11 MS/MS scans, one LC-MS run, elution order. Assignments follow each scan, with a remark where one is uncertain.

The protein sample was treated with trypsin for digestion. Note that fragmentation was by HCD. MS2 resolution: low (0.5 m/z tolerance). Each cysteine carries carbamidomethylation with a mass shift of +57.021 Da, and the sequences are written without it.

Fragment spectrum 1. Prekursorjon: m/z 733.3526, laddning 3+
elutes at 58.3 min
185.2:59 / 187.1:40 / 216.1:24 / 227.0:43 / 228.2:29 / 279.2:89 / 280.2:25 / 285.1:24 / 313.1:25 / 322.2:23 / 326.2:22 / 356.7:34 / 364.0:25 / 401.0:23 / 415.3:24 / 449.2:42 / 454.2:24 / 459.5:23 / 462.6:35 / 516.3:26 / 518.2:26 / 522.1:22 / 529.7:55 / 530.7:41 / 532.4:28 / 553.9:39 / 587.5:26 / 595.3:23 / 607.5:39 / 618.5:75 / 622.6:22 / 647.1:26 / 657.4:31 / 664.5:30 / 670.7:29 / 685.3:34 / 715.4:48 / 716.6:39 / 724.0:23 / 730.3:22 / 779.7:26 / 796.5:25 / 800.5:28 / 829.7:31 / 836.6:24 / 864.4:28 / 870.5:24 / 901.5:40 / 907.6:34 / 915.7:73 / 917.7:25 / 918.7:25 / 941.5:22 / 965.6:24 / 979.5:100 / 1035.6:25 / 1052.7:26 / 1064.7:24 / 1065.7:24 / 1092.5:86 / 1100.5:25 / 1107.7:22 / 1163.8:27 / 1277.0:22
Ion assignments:
979.5: y9+
1092.5: y10+
915.7: y17++
185.2: b2+
553.9: b11++
907.6: b9+
664.5: b7+
864.4: y8+
518.2: b10++
1035.6: b10+
Best candidate: LAIAHSADQQALN[Deamidated]GGQM[Oxidation]GWGR
Confidence in the match: highly likely, 95%
Calculated monoisotopic mass: 2197.0334 Da | Bonds covered: 8 of 20

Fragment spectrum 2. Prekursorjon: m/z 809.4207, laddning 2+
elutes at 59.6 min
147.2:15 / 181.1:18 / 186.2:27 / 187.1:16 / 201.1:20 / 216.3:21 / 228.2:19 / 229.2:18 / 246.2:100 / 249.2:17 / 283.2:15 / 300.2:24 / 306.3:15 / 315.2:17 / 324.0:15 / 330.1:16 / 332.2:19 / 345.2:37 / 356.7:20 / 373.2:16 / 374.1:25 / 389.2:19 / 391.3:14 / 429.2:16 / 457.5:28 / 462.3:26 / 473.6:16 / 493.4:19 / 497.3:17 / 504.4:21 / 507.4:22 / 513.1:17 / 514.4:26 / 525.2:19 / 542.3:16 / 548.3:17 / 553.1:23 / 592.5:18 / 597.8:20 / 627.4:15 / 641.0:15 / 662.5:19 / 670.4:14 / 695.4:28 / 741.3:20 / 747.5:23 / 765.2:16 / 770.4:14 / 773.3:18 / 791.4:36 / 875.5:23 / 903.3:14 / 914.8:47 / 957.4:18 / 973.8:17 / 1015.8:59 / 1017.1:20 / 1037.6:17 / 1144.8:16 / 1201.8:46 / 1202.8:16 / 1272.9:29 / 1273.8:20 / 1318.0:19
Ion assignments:
246.2: b2+
1015.8: y10+
914.8: y9+
1201.8: y12+
345.2: b3+
1272.9: y13+
504.4: y5+
1273.8: y13+ iso1
332.2: y3+
228.2: b2-H2O+
315.2: y3-NH3+
1144.8: y11+
1202.8: y12+ iso1
147.2: y1+
Best candidate: MNVAGETPLTVTAGQK selected as M+1
Confidence in the match: almost certain, 99%
Calculated monoisotopic mass: 1615.8240 Da | Bonds covered: 9 of 15

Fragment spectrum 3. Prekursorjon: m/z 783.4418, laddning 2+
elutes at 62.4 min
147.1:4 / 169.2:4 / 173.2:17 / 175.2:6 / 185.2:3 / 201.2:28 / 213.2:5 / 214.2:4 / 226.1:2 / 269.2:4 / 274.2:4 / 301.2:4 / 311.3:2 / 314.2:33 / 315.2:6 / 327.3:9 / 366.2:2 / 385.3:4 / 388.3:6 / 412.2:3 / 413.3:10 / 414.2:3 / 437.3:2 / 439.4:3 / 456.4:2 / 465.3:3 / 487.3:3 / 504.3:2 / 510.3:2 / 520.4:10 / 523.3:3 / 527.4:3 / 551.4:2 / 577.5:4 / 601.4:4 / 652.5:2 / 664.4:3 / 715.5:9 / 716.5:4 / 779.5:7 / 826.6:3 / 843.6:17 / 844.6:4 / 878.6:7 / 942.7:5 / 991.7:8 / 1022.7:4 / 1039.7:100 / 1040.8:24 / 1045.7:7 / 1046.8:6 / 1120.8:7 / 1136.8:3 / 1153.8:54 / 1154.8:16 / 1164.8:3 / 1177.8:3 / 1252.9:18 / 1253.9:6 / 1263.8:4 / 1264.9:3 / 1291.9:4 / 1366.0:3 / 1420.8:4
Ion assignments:
1039.7: y9+
1153.8: y10+
314.2: b3+
201.2: b2+
1040.8: y9+ iso1
1252.9: y11+
173.2: a2+
843.6: y7+
1154.8: y10+ iso1
520.4: y9++
413.3: b4+
715.5: y6+
175.2: y1+
388.3: y3+
1253.9: y11+ iso1
942.7: y8+
577.5: y10++
385.3: a4+
716.5: y6+ iso1
601.4: y5+
844.6: y7+ iso1
274.2: y2+
1022.7: y9-NH3+
1366.0: y12+
527.4: b5+
414.2: b4+ iso1
826.6: y7-NH3+
1136.8: y10-NH3+
487.3: y4+
510.3: b5-NH3+
Best candidate: SIIVNPVQNNVNVR
Confidence in the match: almost certain, 99%
Calculated monoisotopic mass: 1564.8685 Da | Bonds covered: 12 of 13 | Termini: one end was not made by the enzyme

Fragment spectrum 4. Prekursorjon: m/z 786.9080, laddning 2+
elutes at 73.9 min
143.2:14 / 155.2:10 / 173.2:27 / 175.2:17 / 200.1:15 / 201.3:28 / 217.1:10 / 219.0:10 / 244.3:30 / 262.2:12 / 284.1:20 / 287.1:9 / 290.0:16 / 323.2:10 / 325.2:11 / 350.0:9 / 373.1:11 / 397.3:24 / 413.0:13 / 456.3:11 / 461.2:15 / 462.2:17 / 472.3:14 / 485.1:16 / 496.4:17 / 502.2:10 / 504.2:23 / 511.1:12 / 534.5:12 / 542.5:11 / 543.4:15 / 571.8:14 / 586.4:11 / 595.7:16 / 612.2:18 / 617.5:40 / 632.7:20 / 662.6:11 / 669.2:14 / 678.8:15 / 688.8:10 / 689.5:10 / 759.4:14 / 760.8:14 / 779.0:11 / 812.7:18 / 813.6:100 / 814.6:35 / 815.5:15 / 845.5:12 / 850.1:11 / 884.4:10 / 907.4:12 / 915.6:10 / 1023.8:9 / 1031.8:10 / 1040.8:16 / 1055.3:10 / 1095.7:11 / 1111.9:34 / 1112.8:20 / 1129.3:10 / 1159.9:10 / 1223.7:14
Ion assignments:
813.6: y7+
617.5: y5+
814.6: y7+ iso1
1111.9: y10+
201.3: b2-H2O+
504.2: y4+
1112.8: y10+ iso1
462.2: b4+
175.2: y1+
1040.8: y9+
219.0: b2+
Best candidate: M[Oxidation]AN[Deamidated]QANIPVITLDR
Confidence in the match: about even, 40%
Close rivals: M[Oxidation]ANQ[Deamidated]ANIPVITLDR, less likely, 30%; M[Oxidation]ANQAN[Deamidated]IPVITLDR, less likely, 20%

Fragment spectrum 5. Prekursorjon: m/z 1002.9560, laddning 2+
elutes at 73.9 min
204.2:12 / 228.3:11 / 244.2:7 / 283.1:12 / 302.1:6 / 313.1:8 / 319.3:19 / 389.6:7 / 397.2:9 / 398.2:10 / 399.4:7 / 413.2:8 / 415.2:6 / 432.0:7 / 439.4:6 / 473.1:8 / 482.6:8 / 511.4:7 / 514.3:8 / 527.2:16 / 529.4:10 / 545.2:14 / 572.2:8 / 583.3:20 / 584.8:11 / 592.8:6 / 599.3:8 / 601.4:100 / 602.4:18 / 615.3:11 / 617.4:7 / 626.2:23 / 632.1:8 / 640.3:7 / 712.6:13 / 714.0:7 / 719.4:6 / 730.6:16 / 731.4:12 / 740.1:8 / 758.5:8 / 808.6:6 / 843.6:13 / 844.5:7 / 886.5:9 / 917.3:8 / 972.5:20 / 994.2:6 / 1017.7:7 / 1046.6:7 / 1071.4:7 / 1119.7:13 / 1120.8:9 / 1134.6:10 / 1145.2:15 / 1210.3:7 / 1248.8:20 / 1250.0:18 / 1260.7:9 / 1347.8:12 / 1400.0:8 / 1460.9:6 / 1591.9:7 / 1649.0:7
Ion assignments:
601.4: y6+
972.5: y9+
1248.8: y11+
319.3: y3+
602.4: y6+ iso1
730.6: y7+
1119.7: y10+
843.6: y8+
204.2: y2+
1347.8: y12+
228.3: b2+
529.4: b5+
1134.6: a10+
886.5: b8+
1120.8: y10+ iso1
397.2: b4-NH3+
511.4: b5-H2O+
844.5: y8+ iso1
640.3: b6-H2O+
1649.0: y15+
1591.9: y14+
994.2: parent-H2O++
Best candidate: LNEGDEVEFEIEPGQN[Deamidated]GK
Confidence in the match: almost certain, 98%
Calculated monoisotopic mass: 2003.8960 Da | Bonds covered: 13 of 17

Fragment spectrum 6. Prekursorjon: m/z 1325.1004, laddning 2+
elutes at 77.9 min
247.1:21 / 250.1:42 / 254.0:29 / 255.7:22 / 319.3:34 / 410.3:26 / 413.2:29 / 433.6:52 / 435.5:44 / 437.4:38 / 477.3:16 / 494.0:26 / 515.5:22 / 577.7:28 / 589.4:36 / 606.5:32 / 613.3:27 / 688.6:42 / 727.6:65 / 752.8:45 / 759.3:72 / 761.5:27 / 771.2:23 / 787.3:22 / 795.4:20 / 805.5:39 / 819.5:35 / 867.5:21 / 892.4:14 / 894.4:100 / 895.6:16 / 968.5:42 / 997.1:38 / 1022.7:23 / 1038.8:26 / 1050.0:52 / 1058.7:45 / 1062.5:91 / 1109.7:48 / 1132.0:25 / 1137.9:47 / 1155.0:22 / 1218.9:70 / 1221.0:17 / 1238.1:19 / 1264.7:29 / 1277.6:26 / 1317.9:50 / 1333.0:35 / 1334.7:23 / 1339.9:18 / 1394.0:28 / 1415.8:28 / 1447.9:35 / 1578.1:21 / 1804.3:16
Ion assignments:
894.4: y9+
1218.9: y13+
433.6: y4+
1317.9: b11+
1137.9: b10-NH3+
752.8: y7+
589.4: y6+
1333.0: y14+
819.5: b7+
319.3: y3+
1022.7: y11+
515.5: y5-NH3+
477.3: b4+
895.6: y9+ iso1
Best candidate: AQYNLNDTSM[Oxidation]YNPVGAAAYGVNGDK
Confidence in the match: highly likely, 90%
Calculated monoisotopic mass: 2648.1813 Da | Bonds covered: 10 of 24 | Termini: one end was not made by the enzyme

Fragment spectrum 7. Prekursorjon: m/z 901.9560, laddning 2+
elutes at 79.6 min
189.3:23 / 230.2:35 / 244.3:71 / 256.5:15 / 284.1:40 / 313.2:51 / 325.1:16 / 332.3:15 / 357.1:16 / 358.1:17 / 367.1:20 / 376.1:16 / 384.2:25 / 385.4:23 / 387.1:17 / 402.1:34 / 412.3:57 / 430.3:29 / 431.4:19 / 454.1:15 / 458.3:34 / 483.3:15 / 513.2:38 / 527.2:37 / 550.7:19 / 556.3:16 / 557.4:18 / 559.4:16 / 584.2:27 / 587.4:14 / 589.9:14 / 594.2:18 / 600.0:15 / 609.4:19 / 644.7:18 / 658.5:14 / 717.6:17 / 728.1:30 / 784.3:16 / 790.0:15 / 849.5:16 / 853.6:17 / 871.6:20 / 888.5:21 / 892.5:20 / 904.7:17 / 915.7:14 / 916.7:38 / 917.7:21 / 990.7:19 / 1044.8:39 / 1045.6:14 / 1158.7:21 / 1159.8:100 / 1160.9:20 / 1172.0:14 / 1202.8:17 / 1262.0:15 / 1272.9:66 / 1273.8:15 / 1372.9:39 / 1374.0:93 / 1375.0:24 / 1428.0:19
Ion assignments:
1159.8: y10+
1374.0: y12+
244.3: y2+
1272.9: y11+
412.3: b5-H2O+
313.2: b4-H2O+
916.7: y8+
230.2: b3+
430.3: b5+
1375.0: y12+ iso1
917.7: y8+ iso1
1160.9: y10+ iso1
644.7: b7+
1273.8: y11+ iso1
587.4: y5+
Best candidate: GGDTVTLNETDLTQ[Deamidated]IPK
Confidence in the match: more likely than not, 80%
Close rivals: GGDTVTLN[Deamidated]ETDLTQIPK, less likely, 10%

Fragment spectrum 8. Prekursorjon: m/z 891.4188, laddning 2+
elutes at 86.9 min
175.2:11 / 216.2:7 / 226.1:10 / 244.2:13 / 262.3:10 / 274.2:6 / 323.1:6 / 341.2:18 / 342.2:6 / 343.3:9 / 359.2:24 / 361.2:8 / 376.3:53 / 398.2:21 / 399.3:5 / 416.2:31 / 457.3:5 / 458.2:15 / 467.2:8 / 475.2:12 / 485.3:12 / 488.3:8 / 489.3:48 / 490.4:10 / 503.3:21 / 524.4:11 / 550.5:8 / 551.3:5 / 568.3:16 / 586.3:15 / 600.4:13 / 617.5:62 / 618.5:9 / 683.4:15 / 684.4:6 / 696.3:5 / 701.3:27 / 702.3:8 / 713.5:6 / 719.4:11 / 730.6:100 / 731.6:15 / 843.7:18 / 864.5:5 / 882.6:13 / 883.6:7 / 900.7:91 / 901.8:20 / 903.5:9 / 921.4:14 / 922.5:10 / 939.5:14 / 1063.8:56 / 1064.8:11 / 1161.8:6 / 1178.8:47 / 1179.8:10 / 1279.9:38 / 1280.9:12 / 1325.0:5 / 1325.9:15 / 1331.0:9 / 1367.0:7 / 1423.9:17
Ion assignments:
730.6: y6+
900.7: y8+
617.5: y5+
1063.8: y9+
376.3: y3+
489.3: y4+
1178.8: y10+
1279.9: y11+
416.2: b4+
701.3: b7-H2O+
359.2: b3+
503.3: b5+
398.2: b4-H2O+
901.8: y8+ iso1
341.2: b3-H2O+
843.7: y7+
1423.9: y13+
731.6: y6+ iso1
586.3: b6-H2O+
921.4: b9-H2O+
939.5: b9+
244.2: b2+
600.4: y5-NH3+
475.2: a5+
485.3: b5-H2O+
1280.9: y11+ iso1
719.4: b7+
175.2: y1+
1064.8: y9+ iso1
226.1: b2-H2O+
262.3: y2+
1179.8: y10+ iso1
490.4: y4+ iso1
618.5: y5+ iso1
1367.0: y12+
216.2: a2+
1161.8: y10-NH3+
713.5: y6-NH3+
864.5: b8-H2O+
Best candidate: [Formyl]-NTDGSTDYGILQINSR
Confidence in the match: highly likely, 85%
Calculated monoisotopic mass: 1780.8228 Da | Bonds covered: 14 of 15

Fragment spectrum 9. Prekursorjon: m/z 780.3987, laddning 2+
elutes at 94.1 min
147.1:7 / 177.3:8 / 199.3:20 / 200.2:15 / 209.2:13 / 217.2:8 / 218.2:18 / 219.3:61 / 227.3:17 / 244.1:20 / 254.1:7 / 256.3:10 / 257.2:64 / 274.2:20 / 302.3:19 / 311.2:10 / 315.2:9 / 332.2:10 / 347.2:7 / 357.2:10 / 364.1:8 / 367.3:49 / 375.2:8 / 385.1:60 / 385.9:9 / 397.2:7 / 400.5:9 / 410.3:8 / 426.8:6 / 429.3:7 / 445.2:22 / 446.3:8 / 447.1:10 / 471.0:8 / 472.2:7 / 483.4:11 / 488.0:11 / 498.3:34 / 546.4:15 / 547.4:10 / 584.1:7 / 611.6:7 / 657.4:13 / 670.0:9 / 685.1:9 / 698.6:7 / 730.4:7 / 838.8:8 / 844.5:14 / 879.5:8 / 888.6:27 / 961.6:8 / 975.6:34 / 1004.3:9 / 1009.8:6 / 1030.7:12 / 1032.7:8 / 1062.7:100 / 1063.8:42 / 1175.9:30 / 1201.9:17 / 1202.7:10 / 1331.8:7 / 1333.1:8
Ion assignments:
1062.7: y10+
257.2: b2+
385.1: b3+
367.3: b3-H2O+
1063.8: y10+ iso1
498.3: b4+
975.6: y9+
1175.9: y11+
888.6: y8+
445.2: y4+ or y8++
218.2: y2+
546.4: y5+
657.4: y6-NH3+
332.2: y3+
357.2: a3+
315.2: y3-NH3+
147.1: y1+
Best candidate: [Formyl]-IDQLSSDVQTLNAK
Confidence in the match: highly likely, 85%
Calculated monoisotopic mass: 1558.7839 Da | Bonds covered: 9 of 13

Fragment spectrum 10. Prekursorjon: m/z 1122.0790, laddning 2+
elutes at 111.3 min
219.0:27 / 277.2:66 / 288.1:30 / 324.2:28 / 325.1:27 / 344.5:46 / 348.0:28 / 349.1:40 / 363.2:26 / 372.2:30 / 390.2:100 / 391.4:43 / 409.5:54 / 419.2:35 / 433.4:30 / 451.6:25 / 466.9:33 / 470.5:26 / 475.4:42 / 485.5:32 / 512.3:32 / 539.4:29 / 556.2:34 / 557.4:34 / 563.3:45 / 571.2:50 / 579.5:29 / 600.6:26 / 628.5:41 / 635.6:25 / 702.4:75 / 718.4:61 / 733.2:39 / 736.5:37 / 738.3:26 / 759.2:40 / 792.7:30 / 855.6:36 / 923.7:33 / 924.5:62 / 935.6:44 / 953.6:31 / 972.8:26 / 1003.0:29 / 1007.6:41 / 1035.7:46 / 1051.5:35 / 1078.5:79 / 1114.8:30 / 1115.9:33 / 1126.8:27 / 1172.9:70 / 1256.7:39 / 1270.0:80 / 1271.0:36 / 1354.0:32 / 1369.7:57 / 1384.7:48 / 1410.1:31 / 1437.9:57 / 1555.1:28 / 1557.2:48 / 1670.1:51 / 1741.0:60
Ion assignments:
390.2: b3+
1270.0: y12+
702.4: y7+
1172.9: y11+
277.2: b2+
1741.0: y17+
1670.1: y16+
1384.7: y13+
1271.0: y12+ iso1
372.2: b3-H2O+
1555.1: y15+
635.6: y12++
Best candidate: EM[Oxidation]LIADGIDPN[Deamidated]ELLNSLAAVK
Confidence in the match: more likely than not, 80%

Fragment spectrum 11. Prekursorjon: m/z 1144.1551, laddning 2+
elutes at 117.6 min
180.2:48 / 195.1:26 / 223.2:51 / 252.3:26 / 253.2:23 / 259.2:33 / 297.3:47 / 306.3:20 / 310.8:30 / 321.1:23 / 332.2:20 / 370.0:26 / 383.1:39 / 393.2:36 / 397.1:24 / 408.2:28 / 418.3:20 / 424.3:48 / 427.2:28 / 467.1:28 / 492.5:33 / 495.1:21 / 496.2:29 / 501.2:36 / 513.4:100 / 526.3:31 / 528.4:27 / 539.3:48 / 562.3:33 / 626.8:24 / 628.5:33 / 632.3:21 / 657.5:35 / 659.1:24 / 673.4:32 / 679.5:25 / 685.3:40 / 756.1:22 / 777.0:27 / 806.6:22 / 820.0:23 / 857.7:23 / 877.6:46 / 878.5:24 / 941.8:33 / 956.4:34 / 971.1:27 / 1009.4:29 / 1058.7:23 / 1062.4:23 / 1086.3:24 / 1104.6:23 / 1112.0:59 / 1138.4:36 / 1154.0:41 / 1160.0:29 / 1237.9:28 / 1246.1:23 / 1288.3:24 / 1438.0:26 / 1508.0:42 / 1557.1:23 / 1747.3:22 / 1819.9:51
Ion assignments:
513.4: y5+
1819.9: y18+
539.3: b7+
1508.0: y15+
496.2: y5-NH3+
1237.9: y12+
806.6: y8-H2O+
Best candidate: AAGGNPAQIAAQLAQTVVLPAGIR
Confidence in the match: about even, 40%